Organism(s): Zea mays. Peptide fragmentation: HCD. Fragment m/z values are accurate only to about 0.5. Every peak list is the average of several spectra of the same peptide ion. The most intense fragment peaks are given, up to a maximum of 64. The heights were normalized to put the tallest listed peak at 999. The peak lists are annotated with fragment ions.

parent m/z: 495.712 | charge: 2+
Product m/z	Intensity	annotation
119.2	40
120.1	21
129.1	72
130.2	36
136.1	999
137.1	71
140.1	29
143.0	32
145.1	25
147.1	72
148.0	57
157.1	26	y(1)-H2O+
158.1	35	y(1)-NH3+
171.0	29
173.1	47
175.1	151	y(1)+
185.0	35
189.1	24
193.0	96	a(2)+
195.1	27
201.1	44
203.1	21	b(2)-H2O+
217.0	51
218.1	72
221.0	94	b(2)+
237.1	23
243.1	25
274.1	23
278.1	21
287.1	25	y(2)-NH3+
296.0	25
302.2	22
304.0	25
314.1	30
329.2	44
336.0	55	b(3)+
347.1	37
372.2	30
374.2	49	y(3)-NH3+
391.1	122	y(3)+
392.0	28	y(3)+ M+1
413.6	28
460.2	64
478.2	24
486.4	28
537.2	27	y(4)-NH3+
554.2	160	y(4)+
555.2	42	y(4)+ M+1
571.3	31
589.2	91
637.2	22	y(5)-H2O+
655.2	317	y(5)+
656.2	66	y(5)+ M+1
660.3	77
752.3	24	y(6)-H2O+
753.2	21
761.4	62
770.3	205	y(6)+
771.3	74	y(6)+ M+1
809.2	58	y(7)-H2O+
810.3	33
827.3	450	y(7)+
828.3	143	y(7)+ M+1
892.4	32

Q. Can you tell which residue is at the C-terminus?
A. Arginine, R.

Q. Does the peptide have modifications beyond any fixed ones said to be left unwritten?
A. No, nothing to report.

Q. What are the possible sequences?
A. YGDTYSER 0.99